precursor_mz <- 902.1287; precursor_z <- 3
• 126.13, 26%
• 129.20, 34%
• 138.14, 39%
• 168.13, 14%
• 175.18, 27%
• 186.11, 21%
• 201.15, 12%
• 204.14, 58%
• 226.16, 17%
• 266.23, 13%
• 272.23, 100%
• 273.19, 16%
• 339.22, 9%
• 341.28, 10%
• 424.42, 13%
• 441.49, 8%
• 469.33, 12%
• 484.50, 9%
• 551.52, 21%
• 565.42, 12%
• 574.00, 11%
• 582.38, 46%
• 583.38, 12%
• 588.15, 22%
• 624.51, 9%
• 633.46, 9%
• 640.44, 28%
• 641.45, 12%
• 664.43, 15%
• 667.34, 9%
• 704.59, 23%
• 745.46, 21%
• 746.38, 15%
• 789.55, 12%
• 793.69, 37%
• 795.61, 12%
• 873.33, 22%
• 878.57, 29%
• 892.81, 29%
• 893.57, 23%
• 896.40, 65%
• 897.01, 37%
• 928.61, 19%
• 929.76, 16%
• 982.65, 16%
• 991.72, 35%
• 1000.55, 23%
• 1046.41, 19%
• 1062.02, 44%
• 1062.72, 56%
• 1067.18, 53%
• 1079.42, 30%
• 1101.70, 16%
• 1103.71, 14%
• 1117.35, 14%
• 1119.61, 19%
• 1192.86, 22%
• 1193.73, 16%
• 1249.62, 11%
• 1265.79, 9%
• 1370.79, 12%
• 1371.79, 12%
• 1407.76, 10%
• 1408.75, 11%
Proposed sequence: RRGPDHQPVMPQADALTLFSSPQR
Posterior probability: 90%
Modified residues: none
Formula: C116H186N38O35S
Precursor mass error: -0.8 ppm
Protein: Zinc finger CCCH-type antiviral protein 1 (Zc3hav1, Q3UPF5)
Protein positions: 785-808
Species: Mus musculus
Precursor neutral mass: 2703.364 Da
Residues the ladder does not order: R1-D5, H6-Q7, P8-D14, A15-T17, L18-Q23
Fragment annotation:
• 126.13, 26% ?
• 129.20, 34% a1
• 138.14, 39% ?
• 168.13, 14% ?
• 175.18, 27% y1
• 186.11, 21% ?
• 201.15, 12% ?
• 204.14, 58% ?
• 226.16, 17% ?
• 266.23, 13% ?
• 272.23, 100% ?
• 273.19, 16% ?
• 339.22, 9% ?
• 341.28, 10% ?
• 424.42, 13% b7²⁺
• 441.49, 8% ?
• 469.33, 12% y4-H2O
• 484.50, 9% ?
• 551.52, 21% ?
• 565.42, 12% ?
• 574.00, 11% ?
• 582.38, 46% b5
• 583.38, 12% b5+i
• 588.15, 22% ?
• 624.51, 9% b17³⁺
• 633.46, 9% ?
• 640.44, 28% ?
• 641.45, 12% ?
• 664.43, 15% ?
• 667.34, 9% ?
• 704.59, 23% ?
• 745.46, 21% ?
• 746.38, 15% ?
• 789.55, 12% ?
• 793.69, 37% b14²⁺
• 795.61, 12% ?
• 873.33, 22% ?
• 878.57, 29% ?
• 892.81, 29% ?
• 893.57, 23% ?
• 896.40, 65% prec-H2O³⁺
• 897.01, 37% ?
• 928.61, 19% ?
• 929.76, 16% ?
• 982.65, 16% ?
• 991.72, 35% ?
• 1000.55, 23% ?
• 1046.41, 19% ?
• 1062.02, 44% y19²⁺
• 1062.72, 56% ?
• 1067.18, 53% ?
• 1079.42, 30% ?
• 1101.70, 16% ?
• 1103.71, 14% ?
• 1117.35, 14% ?
• 1119.61, 19% y10 or y20²⁺
• 1192.86, 22% ?
• 1193.73, 16% ?
• 1249.62, 11% ?
• 1265.79, 9% b23²⁺ or y23-H2O²⁺
• 1370.79, 12% ?
• 1371.79, 12% ?
• 1407.76, 10% ?
• 1408.75, 11% ?

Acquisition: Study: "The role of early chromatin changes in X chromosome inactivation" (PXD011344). Organism of origin: Mus musculus. Sample conditions: strain: TX1072 female embryonic stem cell line or derived clone; material: embryonic stem cell nuclear extract; extract: anti-FLAG immunoprecipitation, on-bead digest. Digestion: trypsin. How were the spectra acquired? On Orbitrap Fusion, using HCD. Fragment m/z values are accurate only to about 0.5.